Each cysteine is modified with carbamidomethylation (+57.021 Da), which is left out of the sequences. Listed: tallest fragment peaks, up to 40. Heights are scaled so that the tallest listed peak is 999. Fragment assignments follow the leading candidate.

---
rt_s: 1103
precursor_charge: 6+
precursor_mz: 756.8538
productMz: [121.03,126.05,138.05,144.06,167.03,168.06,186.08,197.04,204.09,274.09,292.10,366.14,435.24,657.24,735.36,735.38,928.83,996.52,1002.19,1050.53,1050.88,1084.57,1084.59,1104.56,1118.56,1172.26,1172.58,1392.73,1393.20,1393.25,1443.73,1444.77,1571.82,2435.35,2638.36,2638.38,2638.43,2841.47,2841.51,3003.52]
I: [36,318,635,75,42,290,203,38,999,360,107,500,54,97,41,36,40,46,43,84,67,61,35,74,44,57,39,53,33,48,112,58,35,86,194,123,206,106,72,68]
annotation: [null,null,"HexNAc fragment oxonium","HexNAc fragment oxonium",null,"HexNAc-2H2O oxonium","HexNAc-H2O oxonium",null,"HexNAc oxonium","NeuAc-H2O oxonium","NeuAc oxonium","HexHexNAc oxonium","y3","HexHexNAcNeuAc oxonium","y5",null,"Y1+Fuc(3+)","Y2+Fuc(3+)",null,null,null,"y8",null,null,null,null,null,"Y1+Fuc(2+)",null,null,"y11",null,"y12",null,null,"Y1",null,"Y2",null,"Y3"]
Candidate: VVLVN(HexNAc5Hex4Fuc1NeuAc1)TTHKPFDIHVYHPYR, probability 90%
Precursor error: +5.9 ppm | Matched intensity: 71% | Bonds covered: 5 of 19 | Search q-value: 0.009 | Residues the ladder does not order: V1-H8, P10-D12, I13-V15, Y16-H17, P18-R20

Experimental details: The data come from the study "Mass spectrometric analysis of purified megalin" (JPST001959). The origin of the sample is Rattus rattus. Conditions of this sample: extract: purified megalin with co-purified proteins. Protease used: trypsin. Instrument used: TripleTOF 5600.